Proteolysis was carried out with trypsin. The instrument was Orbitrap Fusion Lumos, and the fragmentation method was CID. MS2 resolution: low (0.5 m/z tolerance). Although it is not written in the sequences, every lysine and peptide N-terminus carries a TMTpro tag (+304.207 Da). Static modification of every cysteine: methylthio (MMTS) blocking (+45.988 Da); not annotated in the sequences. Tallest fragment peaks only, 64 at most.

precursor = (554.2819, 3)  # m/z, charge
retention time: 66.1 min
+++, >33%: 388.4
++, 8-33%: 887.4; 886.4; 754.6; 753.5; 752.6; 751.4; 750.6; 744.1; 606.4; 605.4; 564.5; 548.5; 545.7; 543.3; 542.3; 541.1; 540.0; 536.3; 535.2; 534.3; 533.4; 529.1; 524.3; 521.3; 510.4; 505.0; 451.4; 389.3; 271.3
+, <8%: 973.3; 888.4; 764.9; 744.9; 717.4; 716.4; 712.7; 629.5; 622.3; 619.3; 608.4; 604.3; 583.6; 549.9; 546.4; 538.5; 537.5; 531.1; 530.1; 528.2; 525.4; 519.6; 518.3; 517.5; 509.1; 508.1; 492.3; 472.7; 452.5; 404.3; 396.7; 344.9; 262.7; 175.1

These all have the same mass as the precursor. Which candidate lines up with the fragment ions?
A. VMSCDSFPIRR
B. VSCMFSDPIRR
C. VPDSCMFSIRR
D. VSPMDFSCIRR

Answer: A

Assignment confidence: 0.99
Annotated peaks: 175.1: y1+; 271.3: y4++; 344.9: y5++; 388.4: y6++; 404.3: b1+; 524.3: y4-NH3+; 525.4: y4-NH3+ 13C; 535.2: b2+; 541.1: y4+; 548.5: precursor-H2O+++; 604.3: b3-H2O+; 622.3: b3+; 629.5: y10++; 744.1: b10++; 886.4: b5+; 973.3: b6+